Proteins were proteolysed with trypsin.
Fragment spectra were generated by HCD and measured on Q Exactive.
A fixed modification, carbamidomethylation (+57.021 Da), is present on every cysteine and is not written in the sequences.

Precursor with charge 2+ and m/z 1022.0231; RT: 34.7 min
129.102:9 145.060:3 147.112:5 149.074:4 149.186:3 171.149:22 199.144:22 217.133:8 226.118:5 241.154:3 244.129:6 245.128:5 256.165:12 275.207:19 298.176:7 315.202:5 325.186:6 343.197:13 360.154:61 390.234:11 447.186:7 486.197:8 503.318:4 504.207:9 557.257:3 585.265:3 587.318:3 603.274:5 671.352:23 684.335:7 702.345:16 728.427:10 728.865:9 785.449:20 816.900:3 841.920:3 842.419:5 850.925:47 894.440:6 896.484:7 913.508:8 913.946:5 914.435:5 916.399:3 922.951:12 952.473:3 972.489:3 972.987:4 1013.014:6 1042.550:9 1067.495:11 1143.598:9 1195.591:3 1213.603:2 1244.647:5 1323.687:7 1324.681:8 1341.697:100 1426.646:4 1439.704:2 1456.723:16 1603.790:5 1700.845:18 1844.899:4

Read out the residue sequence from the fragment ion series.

Neutral precursor mass: 2042.032 Da, from m/z 1022.0231 at charge 2+.

y ladder from the C-terminus, baseline water + proton = 19.018:
y1 147.112: +128.094 = K
y2 275.207: +128.095 = K
y3 390.234: +115.027 = D
y4 503.318: +113.084 = L/I
y6 728.427: +225.109 = possibly P + Q (order not shown)
y7 785.449: +57.022 = G
y8 913.508: +128.059 = Q
y9 1042.550: +129.042 = E
y10 1143.598: +101.048 = T
y11 1244.647: +101.049 = T
y12 1341.697: +97.050 = P
y13 1456.723: +115.026 = D
y14 1603.790: +147.067 = F
y15 1700.845: +97.055 = P
y17 1844.899: +144.054 = possibly G + S (order not shown)
From the last y ion to the whole peptide (MH+): 198.14 = a mass that would fit V + V

b ions: N-terminus first, starting mass one proton (1.007):
b2 199.144: +198.137 = a mass that would fit V + V
b3 256.165: +57.021 = G
b4 343.197: +87.032 = S
b6 587.318: +244.121 = possibly F + P, or L/I + M (order not shown)
b7 702.345: +115.027 = D

Putting the steps together: [gap 198.137]GSPFDPTTEQG[gap 225.109]LDKK. This is not a full sequence. L is written for L/I.

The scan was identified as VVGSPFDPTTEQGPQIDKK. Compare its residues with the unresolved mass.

198.137: VV, 198.137 by calculation
225.109: PQ, 225.111 by calculation
The whole peptide comes to 2042.032 Da, against 2042.032 measured.

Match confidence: very high, 99%
Peak labels:
ion	m/z
y1-H2O	129.102
int(GS)	145.060
y1	147.112
a2	171.149
b2	199.144
int(PF-CO)	217.133
int(PQ)	226.118
int(DK)	244.129
int(PF)	245.128
b3	256.165
y2	275.207
a4	315.202
b4-H2O	325.186
b4	343.197
int(PFD)	360.154
y3	390.234
int(SPFD)	447.186
y4	503.318
int(PTTEQ)	557.257
b6	587.318
y12++	671.352
b7-H2O	684.335
b7	702.345
y6	728.427
y13++	728.865
y7	785.449
y15-H2O++	841.920
y15-NH3++	842.419
y15++	850.925
y16++	894.440
y8-NH3	896.484
y8	913.508
y17-H2O++	913.946
y17-NH3++	914.435
y17++	922.951
y18++	972.489
y18++ iso1	972.987
precursor-H2O++	1013.014
y9	1042.550
y10	1143.598
y11	1244.647
y12-H2O	1323.687
y12-NH3	1324.681
y12	1341.697
y13-NH3	1439.704
y13	1456.723
y14	1603.790
y15	1700.845
y17	1844.899